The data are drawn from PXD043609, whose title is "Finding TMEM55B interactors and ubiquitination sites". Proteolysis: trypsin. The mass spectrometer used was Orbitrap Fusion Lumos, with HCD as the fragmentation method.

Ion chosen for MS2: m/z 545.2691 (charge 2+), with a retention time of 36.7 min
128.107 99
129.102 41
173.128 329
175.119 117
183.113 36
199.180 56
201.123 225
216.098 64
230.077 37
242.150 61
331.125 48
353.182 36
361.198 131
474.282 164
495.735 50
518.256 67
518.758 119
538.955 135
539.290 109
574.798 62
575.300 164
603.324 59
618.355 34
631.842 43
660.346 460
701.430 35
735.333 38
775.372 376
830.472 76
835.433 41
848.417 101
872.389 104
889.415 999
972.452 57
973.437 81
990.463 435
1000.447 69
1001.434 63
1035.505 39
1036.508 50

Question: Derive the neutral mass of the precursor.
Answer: Result 1088.524 Da; calc: (m/z − 1.00728) × 2.

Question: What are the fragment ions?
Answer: 175.119 (y1), 361.198 (y2), 474.282 (y3), 603.324 (y4), 660.346 (y5), 775.372 (y6), 889.415 (y7), 990.463 (y8), 495.735 (y8^2+), 201.123 (b2), 872.389 (y7-NH3), 972.452 (y8-H2O), 973.437 (y8-NH3), 183.113 (b2-H2O), 173.128 (a2), 216.098 (internal-TN), 230.077 (internal-ND), 331.125 (internal-TND)

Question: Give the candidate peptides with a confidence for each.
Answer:
* VTNDGEIWR (confidence 0.99)

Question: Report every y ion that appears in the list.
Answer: y1, y2, y3, y4, y5, y6, y7 and y8.

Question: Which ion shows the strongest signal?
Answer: The m/z 889.415 peak is y7, meaning the last 7 residues (NDGEIWR), charge 1+.

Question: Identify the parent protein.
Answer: Tetratricopeptide repeat protein 27 (TTC27, Q6P3X3), residues 705 to 713.